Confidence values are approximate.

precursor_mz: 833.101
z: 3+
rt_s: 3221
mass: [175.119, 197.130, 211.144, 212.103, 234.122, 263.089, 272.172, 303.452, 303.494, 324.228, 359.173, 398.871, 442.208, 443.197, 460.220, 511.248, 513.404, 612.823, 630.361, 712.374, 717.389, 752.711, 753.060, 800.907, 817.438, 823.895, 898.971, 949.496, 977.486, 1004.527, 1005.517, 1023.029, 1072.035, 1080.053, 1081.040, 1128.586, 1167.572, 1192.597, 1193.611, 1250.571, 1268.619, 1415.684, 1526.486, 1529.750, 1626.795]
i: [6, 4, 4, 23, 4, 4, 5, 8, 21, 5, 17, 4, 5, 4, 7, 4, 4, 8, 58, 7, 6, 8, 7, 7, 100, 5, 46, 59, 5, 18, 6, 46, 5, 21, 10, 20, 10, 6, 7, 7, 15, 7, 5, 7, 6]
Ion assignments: y(1) at 175.119, y(6) at 630.361, y(11)++ at 612.823, y(13)++ at 712.374, y(15)++ at 817.438, y(16)++ at 898.971, y(17)++ at 949.496, y(18)++ at 1023.029, y(19)++ at 1080.053, y(20)++ at 1128.586, y(22)++ at 1192.597, internal PL at 211.144, internal PN at 212.103, internal PNF at 359.173, internal PNFT at 460.220
Top hit: LGAPNFTYPLAQPRPEDPLSSAR, firm, 99%
Mods: none
Molecular formula: C112H173N31O34
Theoretical neutral mass: 2496.2761 Da
Share of listed intensity explained: 67%
Bonds covered: 11 of 22
Precursor neutral mass: 2496.281 Da
Stretches of unproven order: G2-A3, P9-L10, A11-Q12, P13-D17, P18-A22

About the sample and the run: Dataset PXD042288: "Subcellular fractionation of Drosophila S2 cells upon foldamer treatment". The sample originates from Drosophila melanogaster. The sample: material: cultured cells; medium: Schneider's Drosophila medium; time: 48 h. The enzyme used for digestion was trypsin. Fragmentation was carried out by HCD, with Q Exactive HF as the instrument.